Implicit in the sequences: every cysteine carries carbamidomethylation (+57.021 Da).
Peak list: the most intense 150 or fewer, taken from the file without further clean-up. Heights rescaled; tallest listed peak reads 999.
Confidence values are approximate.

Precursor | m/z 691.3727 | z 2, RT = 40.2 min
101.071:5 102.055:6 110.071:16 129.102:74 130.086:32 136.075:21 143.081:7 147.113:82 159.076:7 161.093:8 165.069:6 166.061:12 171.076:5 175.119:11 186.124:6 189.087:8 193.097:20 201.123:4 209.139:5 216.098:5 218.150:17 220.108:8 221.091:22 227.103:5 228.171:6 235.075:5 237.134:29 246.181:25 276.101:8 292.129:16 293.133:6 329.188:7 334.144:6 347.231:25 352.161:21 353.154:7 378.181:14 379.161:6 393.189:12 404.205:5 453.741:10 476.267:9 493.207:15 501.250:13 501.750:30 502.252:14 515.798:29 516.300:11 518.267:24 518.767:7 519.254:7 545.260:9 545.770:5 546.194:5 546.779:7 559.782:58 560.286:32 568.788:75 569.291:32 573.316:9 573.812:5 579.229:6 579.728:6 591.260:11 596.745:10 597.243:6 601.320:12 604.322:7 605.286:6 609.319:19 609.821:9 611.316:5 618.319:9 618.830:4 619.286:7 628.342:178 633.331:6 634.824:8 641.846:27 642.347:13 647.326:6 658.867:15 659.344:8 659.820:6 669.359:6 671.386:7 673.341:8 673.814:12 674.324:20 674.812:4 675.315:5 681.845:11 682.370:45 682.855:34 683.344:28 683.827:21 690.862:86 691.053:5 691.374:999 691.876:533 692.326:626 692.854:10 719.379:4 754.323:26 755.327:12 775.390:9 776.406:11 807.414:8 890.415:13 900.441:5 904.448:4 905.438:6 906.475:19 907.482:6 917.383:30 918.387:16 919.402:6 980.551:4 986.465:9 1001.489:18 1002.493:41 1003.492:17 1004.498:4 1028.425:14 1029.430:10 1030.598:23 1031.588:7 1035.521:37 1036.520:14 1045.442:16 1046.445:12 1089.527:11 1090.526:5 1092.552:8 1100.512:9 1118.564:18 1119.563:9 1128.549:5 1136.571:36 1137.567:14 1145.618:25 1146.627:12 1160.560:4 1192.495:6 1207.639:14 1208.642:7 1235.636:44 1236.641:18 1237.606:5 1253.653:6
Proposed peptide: VHDVREAVETVK [confident]
Modified residues: none
Mass error: -3.8 ppm
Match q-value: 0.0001
Measured neutral mass: 1380.731 Da
Stretches of unproven order: V4-A7
Annotated peaks: y1 at 147.11 | y2 at 246.18 | y3 at 347.23 | y4 at 476.27 | y9 at 1030.60 | y9++ at 515.80 | y10 at 1145.62 | y10++ at 573.32 | y11++ at 641.85 | b2 at 237.13 | b3 at 352.16 | b7 at 807.41 | b7++ at 404.21 | b8 at 906.48 | b8++ at 453.74 | b9 at 1035.52 | b9++ at 518.27 | b10 at 1136.57 | b10++ at 568.79 | b11 at 1235.64 | b11++ at 618.32 | y1-H2O at 129.10 | y1-NH3 at 130.09 | y2-H2O at 228.17 | y11-NH3++ at 633.33 | b3-H2O at 334.14 | b10-H2O at 1118.56 | b10-H2O++ at 559.78 | b11-H2O++ at 609.32 | a2 at 209.14 | a11 at 1207.64 | precursor-H2O++ at 682.37 | precursor-NH3++ at 682.86 | precursor++ at 691.37 | int. TV at 201.12 | imm(E) at 102.06 | imm(H) at 110.07 | y9++ isotope at 516.30 | b9++ isotope at 518.77 | b10-H2O++ isotope at 560.29 | b10++ isotope at 569.29 | b11-H2O++ isotope at 609.82 | y11++ isotope at 642.35 | precursor++ isotope at 691.88 | b8 isotope at 907.48 | b9 isotope at 1036.52 | b10-H2O isotope at 1119.56 | b10 isotope at 1137.57 | y10 isotope at 1146.63 | a11 isotope at 1208.64 | b11 isotope at 1236.64

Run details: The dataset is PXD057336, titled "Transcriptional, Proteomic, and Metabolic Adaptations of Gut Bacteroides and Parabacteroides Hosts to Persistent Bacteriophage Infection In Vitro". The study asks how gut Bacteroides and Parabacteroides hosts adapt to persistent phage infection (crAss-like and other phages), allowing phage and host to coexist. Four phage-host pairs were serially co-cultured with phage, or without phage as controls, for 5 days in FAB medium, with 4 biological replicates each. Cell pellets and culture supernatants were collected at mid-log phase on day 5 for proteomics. Enzymatic digestion was performed using trypsin. The spectra come from Orbitrap Exploris 480, and fragmentation was by HCD.